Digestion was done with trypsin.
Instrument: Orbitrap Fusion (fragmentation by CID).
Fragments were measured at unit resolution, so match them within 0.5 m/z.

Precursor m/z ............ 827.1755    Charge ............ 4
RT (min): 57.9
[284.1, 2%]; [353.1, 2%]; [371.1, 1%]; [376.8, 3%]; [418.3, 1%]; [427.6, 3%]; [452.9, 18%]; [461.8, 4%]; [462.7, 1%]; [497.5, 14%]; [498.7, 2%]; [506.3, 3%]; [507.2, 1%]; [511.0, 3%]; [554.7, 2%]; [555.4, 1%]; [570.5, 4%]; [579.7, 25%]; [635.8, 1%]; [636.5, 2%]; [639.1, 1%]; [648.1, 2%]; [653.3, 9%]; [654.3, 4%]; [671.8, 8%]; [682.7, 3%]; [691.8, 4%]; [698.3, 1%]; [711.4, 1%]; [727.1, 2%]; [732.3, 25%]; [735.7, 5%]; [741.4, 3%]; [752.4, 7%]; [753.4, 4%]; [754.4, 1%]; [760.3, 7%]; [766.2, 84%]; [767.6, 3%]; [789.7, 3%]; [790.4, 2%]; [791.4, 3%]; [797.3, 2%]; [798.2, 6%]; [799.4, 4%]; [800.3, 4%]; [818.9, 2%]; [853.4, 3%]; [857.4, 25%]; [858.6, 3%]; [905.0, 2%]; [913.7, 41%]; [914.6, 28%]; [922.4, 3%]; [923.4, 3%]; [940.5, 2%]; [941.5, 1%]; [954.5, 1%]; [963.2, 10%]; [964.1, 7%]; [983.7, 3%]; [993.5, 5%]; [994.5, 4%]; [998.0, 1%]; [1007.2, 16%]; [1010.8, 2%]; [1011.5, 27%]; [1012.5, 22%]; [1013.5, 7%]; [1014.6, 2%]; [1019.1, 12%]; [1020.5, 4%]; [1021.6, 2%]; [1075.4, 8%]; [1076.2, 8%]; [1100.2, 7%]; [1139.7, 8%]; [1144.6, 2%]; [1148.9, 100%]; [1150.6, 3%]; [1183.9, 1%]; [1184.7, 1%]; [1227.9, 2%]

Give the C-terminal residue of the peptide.
Arginine, i.e. R.

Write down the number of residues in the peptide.
A total of 27 residues.

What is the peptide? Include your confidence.
[TMT6plex]-EFFVTSAPWSVIDQQAIHPELNGATYR
Reliability: 99%

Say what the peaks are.
506.3  b2
507.2  b2 iso1
579.7  y10²⁺
653.3  b3
654.3  b3 iso1
671.8  y12²⁺ or y18³⁺
752.4  b4
753.4  b4 iso1
766.2  y20³⁺
853.4  b5
857.4  y15²⁺
913.7  y16²⁺
922.4  b6-H2O
940.5  b6
941.5  b6 iso1
963.2  y17²⁺
993.5  b7-H2O
994.5  b7-H2O iso1
1011.5  b7
1012.5  b7 iso1
1020.5  y9
1021.6  y9 iso1

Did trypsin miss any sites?
It has none.

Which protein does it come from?
C-terminal-binding protein 2 (CTBP2, P56545), residues 360 to 386.

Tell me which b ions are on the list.
b2, b3, b4, b5, b6 and b7.

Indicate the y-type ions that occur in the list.
y9, y10, y15, y16, y17 and y20.